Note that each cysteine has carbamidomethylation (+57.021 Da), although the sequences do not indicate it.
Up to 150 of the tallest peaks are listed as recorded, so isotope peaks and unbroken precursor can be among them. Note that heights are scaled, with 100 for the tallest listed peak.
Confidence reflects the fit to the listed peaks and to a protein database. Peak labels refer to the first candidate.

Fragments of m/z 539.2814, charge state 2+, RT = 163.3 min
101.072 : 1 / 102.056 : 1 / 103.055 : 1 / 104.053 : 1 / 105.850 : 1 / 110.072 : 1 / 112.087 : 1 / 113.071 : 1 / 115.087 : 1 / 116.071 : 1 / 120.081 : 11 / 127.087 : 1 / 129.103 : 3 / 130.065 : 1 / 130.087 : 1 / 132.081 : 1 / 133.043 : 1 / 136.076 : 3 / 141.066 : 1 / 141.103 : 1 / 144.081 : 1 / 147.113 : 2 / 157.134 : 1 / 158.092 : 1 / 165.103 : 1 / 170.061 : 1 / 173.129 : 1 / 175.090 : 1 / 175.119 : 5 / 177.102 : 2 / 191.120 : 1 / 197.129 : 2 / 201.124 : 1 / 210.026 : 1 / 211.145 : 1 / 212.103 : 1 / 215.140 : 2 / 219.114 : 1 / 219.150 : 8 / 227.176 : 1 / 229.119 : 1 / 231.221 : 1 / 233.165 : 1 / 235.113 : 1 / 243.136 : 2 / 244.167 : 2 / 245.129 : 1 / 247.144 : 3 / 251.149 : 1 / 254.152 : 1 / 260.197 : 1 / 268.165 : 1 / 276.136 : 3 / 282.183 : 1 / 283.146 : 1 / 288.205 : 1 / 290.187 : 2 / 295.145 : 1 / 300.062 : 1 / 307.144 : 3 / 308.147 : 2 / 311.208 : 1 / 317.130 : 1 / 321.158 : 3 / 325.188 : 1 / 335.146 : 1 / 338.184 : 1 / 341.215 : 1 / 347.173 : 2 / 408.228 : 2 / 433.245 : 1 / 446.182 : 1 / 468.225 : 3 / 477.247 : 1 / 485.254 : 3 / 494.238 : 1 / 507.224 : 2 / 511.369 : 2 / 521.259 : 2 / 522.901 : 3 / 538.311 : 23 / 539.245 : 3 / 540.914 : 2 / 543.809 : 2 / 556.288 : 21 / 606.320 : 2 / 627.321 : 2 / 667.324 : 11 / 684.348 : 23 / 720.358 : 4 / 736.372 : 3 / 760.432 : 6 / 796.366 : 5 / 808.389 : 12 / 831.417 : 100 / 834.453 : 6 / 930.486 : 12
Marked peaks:
y1 +R: 175.119
y2 +Y: 338.184
y3 +F: 485.254
y4 +A: 556.288
y5 +Q: 684.348
y6 +F: 831.417
y7 +V: 930.486
b2 +FV: 247.144
y1-NH3: 158.092
y2-NH3: 321.158
y3-NH3: 468.225
y5-NH3: 667.324
a2: 219.150
int(AF-CO): 191.120
int(AF): 219.114
int(FQ): 276.136
int(FQA): 347.173
int(FQAF): 494.238
immonium Q: 101.072
immonium R-NH3: 112.087
immonium F: 120.081
immonium Y: 136.076
Best hit: FVFQAFYR (confidence 99%)
Precursor mass error: +3.6 ppm; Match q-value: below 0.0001; Measured neutral mass: 1076.548 Da

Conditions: The study's record names Homo sapiens and Toxoplasma gondii RH. The sample was digested using trypsin. Note that the instrument was Q Exactive HF.